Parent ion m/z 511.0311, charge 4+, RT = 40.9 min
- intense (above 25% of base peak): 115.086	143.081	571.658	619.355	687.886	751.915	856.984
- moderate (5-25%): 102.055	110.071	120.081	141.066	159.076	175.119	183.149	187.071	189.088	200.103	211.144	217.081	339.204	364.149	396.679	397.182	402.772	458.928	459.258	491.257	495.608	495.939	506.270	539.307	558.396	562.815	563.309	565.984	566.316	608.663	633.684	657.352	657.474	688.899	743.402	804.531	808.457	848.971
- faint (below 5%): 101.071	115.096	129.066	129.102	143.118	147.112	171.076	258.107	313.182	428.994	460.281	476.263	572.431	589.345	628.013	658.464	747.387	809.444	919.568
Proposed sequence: AAGEPLQHLLGVTEFFRR
How sure: secure, 99%
Modifications: none | Calculated monoisotopic mass: 2040.0905 Da | Precursor mass error: +2.3 ppm | Protein match: Release factor glutamine methyltransferase (prmC, B2ULA0) | Residues: 66-83 | Observed mass: 2040.095 Da | Stretches of unproven order: G11-E14, F15-R17
Peak assignments: 175.119 is y1 | 313.182 is y4++ | 506.270 is y8++ | 562.815 is y9++ | 619.355 is y10++ | 687.886 is y11++ | 458.928 is y11+++ | 751.915 is y12++ | 808.457 is y13++ | 539.307 is y13+++ | 856.984 is y14++ | 571.658 is y14+++ | 633.684 is y16+++ | 143.081 is b2 | 200.103 is b3 | 460.281 is y3-H2O | 743.402 is y12-NH3++ | 115.086 is a2 | 129.066 is int. AG | 159.076 is int. GE-CO | 183.149 is int. PL-CO | 187.071 is int. GE | 211.144 is int. PL | 258.107 is int. AGE | 339.204 is int. PLQ | 476.263 is int. PLQH | 589.345 is int. PLQHL | 101.071 is immonium Q | 102.055 is immonium E | 110.071 is immonium H | 120.081 is immonium F

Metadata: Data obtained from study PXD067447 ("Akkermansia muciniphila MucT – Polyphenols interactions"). The sample was sourced from Akkermansia muciniphila ATCC BAA-835. Recorded for this sample: strain: MucT (ATCC BAA-835); material: cells; medium: basal medium; treatment: vehicle control; time: 21 h. enzyme=trypsin. The mass spectrometer used was Orbitrap Exploris 480, with HCD as the fragmentation method.